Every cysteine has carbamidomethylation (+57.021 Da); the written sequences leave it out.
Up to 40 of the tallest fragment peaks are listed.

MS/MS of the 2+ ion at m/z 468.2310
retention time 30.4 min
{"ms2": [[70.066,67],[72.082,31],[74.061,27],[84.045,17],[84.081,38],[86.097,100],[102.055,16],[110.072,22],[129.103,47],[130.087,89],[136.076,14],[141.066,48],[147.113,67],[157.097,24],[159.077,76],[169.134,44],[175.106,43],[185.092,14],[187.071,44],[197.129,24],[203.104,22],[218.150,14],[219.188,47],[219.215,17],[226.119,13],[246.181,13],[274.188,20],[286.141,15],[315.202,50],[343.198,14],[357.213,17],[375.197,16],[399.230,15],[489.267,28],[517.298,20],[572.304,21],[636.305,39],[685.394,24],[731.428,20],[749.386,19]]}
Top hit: GELM(ox)DQVK
Match probability: 99%
Formula: C38H66N10O15S | Error: +4.8 ppm | Cleavages seen: 5 of 7 | Source protein: Mitochondrial import inner membrane translocase subunit (Dmel\CG34132, Q0E8V7) | Position in protein: 9-16 | Species: Drosophila melanogaster | Neutral mass: 934.447 Da | Residues whose order the peaks leave open: G1-E2, D5-Q6
Peak identities: 72.08 immonium V; 84.05 immonium E-H2O; 84.08 immonium K-NH3; 86.10 immonium L/I; 102.06 immonium E; 129.10 y_1-H2O; 130.09 y_1-NH3; 147.11 y_1; 159.08 a_2; 187.07 b_2; 246.18 y_2; 343.20 y_6-CH4SO(2+); 357.21 y_3-NH3; 375.20 y_6(2+); 489.27 y_4; 572.30 y_5-CH4SO; 636.31 y_5; 749.39 y_6

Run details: Sample origin: Drosophila melanogaster. Digested with trypsin. The instrument was Q Exactive HF, and the fragmentation method was HCD.